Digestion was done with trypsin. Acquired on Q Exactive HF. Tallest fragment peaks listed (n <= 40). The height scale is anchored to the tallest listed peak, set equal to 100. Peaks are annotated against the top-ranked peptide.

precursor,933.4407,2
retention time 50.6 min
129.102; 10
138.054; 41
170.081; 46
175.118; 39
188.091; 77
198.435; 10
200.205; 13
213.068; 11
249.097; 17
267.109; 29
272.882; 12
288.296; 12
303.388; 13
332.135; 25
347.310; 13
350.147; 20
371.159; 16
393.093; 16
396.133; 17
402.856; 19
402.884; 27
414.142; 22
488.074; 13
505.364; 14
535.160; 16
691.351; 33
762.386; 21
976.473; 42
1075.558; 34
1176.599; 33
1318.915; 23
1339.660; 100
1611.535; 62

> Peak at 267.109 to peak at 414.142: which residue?
Measured gap 147.033 versus residue mass 147.035: a match to methionine (M) with oxidation.

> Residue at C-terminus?
Arginine, symbol R.

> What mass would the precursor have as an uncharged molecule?
1864.867 Da, obtained as 2 × (m/z − 1.00728).

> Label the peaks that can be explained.
175.118 y1+; 249.097 b2-H2O+; 267.109 b2+; 350.147 b3-CH4SO+; 396.133 b3-H2O+; 414.142 b3+; 691.351 y6+; 762.386 y7+; 976.473 y9+; 1075.558 y10+; 1176.599 y11+; 1339.660 y12+

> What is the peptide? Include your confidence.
{"EHM[+15.9949]IYTVDVAPNFASR": "secure, 99%"}